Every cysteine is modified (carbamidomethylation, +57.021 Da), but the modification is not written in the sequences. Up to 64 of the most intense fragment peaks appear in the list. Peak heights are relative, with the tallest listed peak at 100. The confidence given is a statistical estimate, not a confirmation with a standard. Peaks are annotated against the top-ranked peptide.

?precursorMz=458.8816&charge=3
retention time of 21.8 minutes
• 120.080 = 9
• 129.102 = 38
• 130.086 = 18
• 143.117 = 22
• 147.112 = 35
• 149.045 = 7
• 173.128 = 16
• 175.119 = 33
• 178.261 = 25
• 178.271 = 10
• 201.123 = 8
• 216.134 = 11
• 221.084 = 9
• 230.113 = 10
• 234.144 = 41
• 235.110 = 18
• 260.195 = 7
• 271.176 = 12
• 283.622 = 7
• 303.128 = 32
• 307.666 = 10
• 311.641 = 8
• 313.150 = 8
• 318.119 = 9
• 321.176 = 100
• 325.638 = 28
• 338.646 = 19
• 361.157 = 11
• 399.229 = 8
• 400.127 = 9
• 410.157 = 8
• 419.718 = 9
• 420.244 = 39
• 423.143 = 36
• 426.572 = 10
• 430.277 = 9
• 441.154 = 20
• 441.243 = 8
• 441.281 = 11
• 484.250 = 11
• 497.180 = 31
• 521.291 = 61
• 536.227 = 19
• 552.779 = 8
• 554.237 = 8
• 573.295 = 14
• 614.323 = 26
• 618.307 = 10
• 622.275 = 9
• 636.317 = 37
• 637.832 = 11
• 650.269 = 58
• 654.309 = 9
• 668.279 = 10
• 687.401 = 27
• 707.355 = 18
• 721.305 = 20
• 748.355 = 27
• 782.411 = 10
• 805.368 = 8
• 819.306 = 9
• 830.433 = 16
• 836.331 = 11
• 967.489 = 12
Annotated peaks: 321.176 is y3+, 521.291 is y5+, 650.269 is b5-H2O+, 234.144 is y2+, 420.244 is y4+, 129.102 is y1-H2O+, 636.317 is y6+, 423.143 is b3-H2O+, 147.112 is y1+, 325.638 is b5-H2O++, 441.154 is b3+, 721.305 is b6-H2O+, 536.227 is b4-H2O+, 130.086 is y1-NH3+, 707.355 is y7+, 173.128 is internal TV-CO, 216.134 is y2-H2O+, 361.157 is b6-H2O++, 836.331 is b7-H2O+, 618.307 is y6-H2O+, 668.279 is b5+, 201.123 is internal TV, 554.237 is b4+
Candidate: E(me)CHLNADTVSSK
Est. probability: 90%
Lower-ranked matches: none
Mods: methylation on E1 | Error: -1.1 ppm | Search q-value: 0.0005 | Protein match: AP complex subunit beta (AP2B1, A0A096P3X4) | Measured neutral mass: 1373.623 Da | Stretches of unproven order: E1-H3

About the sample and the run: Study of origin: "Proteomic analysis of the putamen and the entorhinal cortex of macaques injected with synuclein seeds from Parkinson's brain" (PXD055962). Conditions of this sample: organism: Papio (baboon). Peptides were generated by digestion with trypsin. Fragmentation: HCD; instrument: Orbitrap Fusion Lumos.